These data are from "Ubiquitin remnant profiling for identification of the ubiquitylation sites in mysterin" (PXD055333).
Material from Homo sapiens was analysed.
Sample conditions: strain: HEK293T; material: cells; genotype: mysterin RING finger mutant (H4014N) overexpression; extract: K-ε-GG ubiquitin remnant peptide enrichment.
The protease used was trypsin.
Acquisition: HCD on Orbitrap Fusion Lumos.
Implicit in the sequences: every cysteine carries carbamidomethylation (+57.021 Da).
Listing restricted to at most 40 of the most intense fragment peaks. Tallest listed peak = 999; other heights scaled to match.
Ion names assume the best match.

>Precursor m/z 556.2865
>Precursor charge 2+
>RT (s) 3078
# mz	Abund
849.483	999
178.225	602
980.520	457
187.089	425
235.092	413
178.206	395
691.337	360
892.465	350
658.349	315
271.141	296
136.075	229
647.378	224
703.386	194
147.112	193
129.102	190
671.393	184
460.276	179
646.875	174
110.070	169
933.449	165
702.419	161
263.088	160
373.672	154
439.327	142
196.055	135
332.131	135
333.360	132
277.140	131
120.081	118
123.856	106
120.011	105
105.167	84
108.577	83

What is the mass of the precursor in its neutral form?
Result 1110.558 Da; calc: (m/z − 1.00728) × 2.

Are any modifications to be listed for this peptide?
Yes: a diglycine remnant of ubiquitin on K4.

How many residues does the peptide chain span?
Residue count: 8.

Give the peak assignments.
ion	m/z
y1	147.112
y4	460.276
y5	702.419
y6	849.483
y7	980.520
b2	263.088
y1-H2O	129.102
a2	235.092
immonium F	120.081

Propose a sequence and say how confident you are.
MMFK[+114.0429]EALK [confident, 99%]

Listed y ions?
y1, y4, y5, y6 and y7.

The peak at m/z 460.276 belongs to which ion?
The peak at m/z 460.276 is the ion y4, which here means the last 4 residues (EALK), charge 1+.

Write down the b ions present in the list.
b2.